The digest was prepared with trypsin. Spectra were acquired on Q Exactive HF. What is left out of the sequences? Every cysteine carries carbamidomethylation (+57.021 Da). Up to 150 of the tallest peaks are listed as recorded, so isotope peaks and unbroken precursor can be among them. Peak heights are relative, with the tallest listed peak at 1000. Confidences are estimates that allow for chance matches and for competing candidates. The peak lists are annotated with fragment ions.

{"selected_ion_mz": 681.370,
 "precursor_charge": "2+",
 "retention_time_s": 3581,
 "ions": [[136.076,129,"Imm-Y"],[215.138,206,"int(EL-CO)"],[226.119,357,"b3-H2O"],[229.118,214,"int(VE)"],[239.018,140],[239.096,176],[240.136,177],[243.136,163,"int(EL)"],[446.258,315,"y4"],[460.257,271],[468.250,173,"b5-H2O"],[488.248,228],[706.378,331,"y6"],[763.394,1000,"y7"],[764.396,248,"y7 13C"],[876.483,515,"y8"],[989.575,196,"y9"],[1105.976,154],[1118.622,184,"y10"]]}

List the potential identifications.
GSVELIGPYGLEK (confident, 99%)

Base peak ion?
Ion: y7. m/z: 763.394. Corresponds to the last 7 residues (GPYGLEK), charge 1+.

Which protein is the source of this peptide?
NADH-ubiquinone oxidoreductase chain 5 (AFUD_m0520, H9CJT8), residues 583 to 595.

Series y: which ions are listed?
y4, y6, y7, y8, y9 and y10.

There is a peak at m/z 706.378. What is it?
m/z 706.378 is labelled y6, which refers to the last 6 residues (PYGLEK), charge 1+.